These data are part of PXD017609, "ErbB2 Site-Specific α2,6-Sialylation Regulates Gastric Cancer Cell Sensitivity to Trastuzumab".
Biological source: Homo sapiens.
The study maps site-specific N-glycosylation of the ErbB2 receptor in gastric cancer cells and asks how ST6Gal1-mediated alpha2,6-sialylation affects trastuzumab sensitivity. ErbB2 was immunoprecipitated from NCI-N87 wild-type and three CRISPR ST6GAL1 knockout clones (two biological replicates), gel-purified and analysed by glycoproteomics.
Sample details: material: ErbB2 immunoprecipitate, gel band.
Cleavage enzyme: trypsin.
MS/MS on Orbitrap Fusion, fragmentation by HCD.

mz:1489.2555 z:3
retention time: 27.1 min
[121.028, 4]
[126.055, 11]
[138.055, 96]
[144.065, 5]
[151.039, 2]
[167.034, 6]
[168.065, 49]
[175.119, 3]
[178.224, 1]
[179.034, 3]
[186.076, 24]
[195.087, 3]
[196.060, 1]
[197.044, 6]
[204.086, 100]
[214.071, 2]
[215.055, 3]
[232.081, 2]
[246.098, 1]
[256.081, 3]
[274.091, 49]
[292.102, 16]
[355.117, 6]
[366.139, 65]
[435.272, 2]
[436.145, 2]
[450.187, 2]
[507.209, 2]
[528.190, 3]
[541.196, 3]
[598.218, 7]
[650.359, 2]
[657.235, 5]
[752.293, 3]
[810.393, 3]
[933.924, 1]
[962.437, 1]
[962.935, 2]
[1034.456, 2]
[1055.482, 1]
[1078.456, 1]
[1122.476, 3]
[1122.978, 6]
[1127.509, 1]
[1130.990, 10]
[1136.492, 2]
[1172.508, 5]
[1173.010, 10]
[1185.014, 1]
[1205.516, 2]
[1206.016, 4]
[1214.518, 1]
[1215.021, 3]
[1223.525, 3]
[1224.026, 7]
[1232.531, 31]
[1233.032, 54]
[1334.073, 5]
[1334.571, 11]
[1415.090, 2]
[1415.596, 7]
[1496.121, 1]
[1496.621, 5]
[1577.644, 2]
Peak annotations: 138.055: HexNAc fragment oxonium | 144.065: HexNAc fragment oxonium | 168.065: HexNAc-2H2O oxonium | 175.119: y1 | 186.076: HexNAc-H2O oxonium | 195.087: b2 | 204.086: HexNAc oxonium | 274.091: NeuAc-H2O oxonium | 292.102: NeuAc oxonium | 355.117: b3 | 366.139: HexHexNAc oxonium | 435.272: y3 | 528.190: Hex2HexNAc oxonium | 541.196: b4 | 598.218: b5 | 650.359: y5 | 657.235: HexHexNAcNeuAc oxonium | 752.293: b7 | 810.393: y6 | 1078.456: b10 | 1130.990: Y0²⁺ | 1232.531: Y1²⁺ | 1233.032: Y1²⁺+i | 1334.073: Y2²⁺ | 1334.571: Y2²⁺+i | 1415.090: Y3²⁺ | 1496.121: Y4²⁺ | 1496.621: Y4²⁺+i
Candidate: GHC(cam)WGPGPTQC(cam)VN(HexNAc4Hex5NeuAc2)C(cam)SQFLR (0.90)
Modifications: carbamidomethylation on C3, carbamidomethylation on C11, an N-glycan of composition HexNAc4Hex5NeuAc2 on N13 and carbamidomethylation on C14 | Molecular formula: C179H277N37O89S3 | Precursor mass error: -0.0 ppm | Share of listed intensity explained: 83% | Backbone bonds with an ion: 10 of 18 | Protein match: Receptor tyrosine-protein kinase erbB-2 (ERBB2, P04626) | Residues: 518-536 | Taxon: Homo sapiens | Observed mass: 4464.745 Da | Order not shown by the fragments: G1-H2, P6-G7, P8-Q10, C11-N13, S15-Q16, F17-L18